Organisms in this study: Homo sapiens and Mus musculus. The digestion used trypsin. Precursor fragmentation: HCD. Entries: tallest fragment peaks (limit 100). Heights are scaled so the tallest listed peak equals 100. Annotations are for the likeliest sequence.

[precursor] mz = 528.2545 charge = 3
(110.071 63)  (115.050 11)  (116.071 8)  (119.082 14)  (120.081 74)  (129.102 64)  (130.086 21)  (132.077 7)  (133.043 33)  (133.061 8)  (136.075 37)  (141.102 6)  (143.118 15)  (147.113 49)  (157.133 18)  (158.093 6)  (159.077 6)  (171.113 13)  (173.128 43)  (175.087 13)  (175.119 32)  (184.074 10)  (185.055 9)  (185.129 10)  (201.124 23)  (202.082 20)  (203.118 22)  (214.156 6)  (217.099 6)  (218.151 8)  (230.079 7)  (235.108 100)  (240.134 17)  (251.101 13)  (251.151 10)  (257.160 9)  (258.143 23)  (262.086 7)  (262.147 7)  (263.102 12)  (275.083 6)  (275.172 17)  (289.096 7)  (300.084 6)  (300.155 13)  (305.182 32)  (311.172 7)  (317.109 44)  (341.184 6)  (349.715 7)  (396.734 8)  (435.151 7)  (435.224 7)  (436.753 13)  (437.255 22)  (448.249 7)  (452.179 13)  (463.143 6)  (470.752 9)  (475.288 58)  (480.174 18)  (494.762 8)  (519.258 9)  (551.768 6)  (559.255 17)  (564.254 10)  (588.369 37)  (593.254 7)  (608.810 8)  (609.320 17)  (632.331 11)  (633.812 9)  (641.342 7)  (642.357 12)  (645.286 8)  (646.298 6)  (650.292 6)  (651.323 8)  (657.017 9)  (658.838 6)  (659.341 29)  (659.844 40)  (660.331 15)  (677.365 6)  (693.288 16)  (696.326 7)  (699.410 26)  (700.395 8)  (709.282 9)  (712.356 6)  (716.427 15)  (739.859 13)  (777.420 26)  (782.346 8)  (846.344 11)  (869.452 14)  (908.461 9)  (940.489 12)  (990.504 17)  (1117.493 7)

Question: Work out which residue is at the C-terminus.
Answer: Lysine [K].

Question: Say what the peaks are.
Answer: y(1)-H2O at 129.10; y(1)-NH3 at 130.09; imm C(cam) at 133.04; imm Y at 136.08; y(1) at 147.11; b(2)-H2O at 184.07; b(2)-NH3 at 185.06; y(2)-NH3 at 201.12; b(2) at 202.08; y(2) at 218.15; int. GIS-H2O at 240.13; int. GIS at 258.14; int. GGC(cam) at 275.08; b(3)-NH3 at 300.08; y(3) at 305.18; b(3) at 317.11; y(7)-H2O++ at 349.72; a(4) at 452.18; b(4)-NH3 at 463.14; y(5) at 475.29; b(4) at 480.17; y(6) at 588.37; b(5) at 593.25; y(7)-NH3 at 699.41; y(7) at 716.43; y(10) at 990.50

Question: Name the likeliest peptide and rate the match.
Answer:
- SNDYIGGC(cam)QLGISAK | secure

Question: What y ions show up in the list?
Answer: y1, y2, y3, y5, y6, y7 and y10.

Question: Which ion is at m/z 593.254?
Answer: m/z 593.254 represents b(5), namely the first 5 residues (SNDYI), charge 1+.